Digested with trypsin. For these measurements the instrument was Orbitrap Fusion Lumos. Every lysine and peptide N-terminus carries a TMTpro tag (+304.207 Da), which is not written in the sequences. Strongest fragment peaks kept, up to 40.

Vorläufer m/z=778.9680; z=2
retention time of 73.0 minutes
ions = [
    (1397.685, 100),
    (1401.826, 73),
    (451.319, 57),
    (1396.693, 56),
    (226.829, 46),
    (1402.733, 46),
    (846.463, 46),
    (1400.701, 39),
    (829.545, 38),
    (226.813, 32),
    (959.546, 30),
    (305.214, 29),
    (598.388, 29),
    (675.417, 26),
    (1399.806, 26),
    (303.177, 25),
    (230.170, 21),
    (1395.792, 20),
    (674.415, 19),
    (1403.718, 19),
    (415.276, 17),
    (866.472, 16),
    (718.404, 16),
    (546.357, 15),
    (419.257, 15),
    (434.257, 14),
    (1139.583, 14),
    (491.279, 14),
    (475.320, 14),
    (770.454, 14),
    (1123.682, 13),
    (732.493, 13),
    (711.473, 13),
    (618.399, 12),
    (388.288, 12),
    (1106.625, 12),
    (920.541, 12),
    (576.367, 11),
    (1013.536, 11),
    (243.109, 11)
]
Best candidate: EGLNQIFK (85%); alternatively EGLNQLFK (15%)
Leucine and isoleucine cannot be told apart here.
Precursor mass error: -0.3 ppm | Matched intensity: 29% | Bond coverage: 6 of 7 | Residues whose order the peaks leave open: L3-N4
Peak annotations, assuming the first: {"305.214": "tag ion", "434.257": "b1", "451.319": "y1", "491.279": "b2", "576.367": "a3", "598.388": "y2", "711.473": "y3", "718.404": "b4", "770.454": "prec-NH3²⁺", "846.463": "b5", "959.546": "b6", "1106.625": "b7", "1123.682": "y7"}